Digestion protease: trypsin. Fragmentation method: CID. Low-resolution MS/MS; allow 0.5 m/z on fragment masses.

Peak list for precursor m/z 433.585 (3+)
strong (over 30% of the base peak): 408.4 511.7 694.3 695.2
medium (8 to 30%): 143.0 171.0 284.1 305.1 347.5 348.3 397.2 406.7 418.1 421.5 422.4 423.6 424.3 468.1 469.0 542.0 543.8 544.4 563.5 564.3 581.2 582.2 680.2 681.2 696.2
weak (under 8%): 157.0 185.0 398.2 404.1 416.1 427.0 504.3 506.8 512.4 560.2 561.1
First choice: ALVGGAVGGLAGAASK
Posterior probability: 90%
Mods: none
Bond coverage: 4 of 15
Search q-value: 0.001
Order not fixed by the main ion series: A1-L2, G4-L10, A11-A13, A14-K16
Labelled peaks: {"y3 +ASK": 305.1, "y6 +AGA": 504.3, "b2 +AL": 185.0, "b3 +V": 284.1, "a2": 157.0}